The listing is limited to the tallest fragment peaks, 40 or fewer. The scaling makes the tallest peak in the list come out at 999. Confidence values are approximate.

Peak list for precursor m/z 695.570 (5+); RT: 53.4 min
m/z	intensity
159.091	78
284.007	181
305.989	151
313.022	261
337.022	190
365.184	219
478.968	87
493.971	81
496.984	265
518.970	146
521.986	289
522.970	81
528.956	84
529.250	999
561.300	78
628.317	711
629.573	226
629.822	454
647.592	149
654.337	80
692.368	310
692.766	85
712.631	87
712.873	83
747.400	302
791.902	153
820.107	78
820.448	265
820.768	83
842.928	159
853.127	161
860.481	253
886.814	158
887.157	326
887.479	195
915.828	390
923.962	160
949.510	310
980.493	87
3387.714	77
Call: RGWEVTSTVEKIKIYTLEEHDVLSVWVEK
Assignment confidence: probable
Chemical formula: C159H249N39O48; Intensity explained: 51%; Backbone bonds with an ion: 12 of 28; From protein: Acetyl-coenzyme A thioesterase (ACOT12, Q8WYK0); Species: Homo sapiens; Measured neutral mass: 3472.814 Da
Marked peaks: immonium W at 159.091 | b(6)++ at 365.184 | b(4) at 529.250 | y(4) at 561.300 | b(5) at 628.317 | y(6) at 747.400 | y(13)++ at 791.902 | y(20)+++ at 820.107 | y(21)+++ at 853.127 | y(7) at 860.481 | y(22)+++ at 886.814 | b(15)-NH3++ at 887.479 | y(23)+++ at 915.828 | y(15)++ at 923.962 | y(24)+++ at 949.510 | y(16)++ at 980.493

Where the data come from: Material from Homo sapiens was analysed. The sample was digested using trypsin. The experiment used HCD for fragmentation.